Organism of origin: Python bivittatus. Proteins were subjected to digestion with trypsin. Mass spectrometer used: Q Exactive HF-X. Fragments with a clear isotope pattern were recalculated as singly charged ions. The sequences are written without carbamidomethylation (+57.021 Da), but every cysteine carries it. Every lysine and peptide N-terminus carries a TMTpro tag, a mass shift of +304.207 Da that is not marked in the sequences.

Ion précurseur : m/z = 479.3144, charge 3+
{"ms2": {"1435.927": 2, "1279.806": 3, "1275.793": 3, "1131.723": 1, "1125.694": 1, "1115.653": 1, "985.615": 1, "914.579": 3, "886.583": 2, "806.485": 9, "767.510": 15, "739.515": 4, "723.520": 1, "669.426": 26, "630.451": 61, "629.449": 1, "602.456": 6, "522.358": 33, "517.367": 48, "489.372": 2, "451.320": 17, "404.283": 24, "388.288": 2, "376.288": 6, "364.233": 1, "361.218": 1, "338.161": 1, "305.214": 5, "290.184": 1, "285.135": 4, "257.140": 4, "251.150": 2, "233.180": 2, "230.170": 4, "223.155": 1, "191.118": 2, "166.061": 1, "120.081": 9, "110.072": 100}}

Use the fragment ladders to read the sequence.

Precursor m/z 479.3144, charge 3+, neutral mass 1434.921 Da.

y ions, from the C-terminus, starting at water plus a proton (19.018):
y1 451.320: +432.302 = K(+304.21)
y2 522.358: +71.038 = A
y3 669.426: +147.068 = F
y4 806.485: +137.059 = H
Difference between MH+ and the last y ion: 629.44 = an open gap

Here is the b series, read from the N-terminus and starting from a proton (1.007):
b1 404.283: +403.276 = V with the terminal +304.21
b2 517.367: +113.084 = L/I
b3 630.451: +113.084 = L/I
b4 767.510: +137.059 = H
b5 914.579: +147.069 = F
b6 985.615: +71.036 = A
(MH+ - H2O) less the final b ion: 432.30 = K(+304.21)

The matching sequence is VLLHFAK, which has a calculated mass of 1434.921 Da. The mass differences alone cannot distinguish L from I.

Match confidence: 0.99
Fragment assignments: immonium H at 110.072 | immonium F at 120.081 | int. LH-CO at 223.155 | int. LH at 251.150 | int. HF-CO at 257.140 | int. HF at 285.135 | whole tag at 305.214 | int. LLH at 364.233 | a1 at 376.288 | b1 at 404.283 | y1 at 451.320 | a2 at 489.372 | b2 at 517.367 | y2 at 522.358 | a3 at 602.456 | b3 at 630.451 | y3 at 669.426 | a4 at 739.515 | b4 at 767.510 | y4 at 806.485 | a5 at 886.583 | b5 at 914.579 | b6 at 985.615 | precursor at 1435.927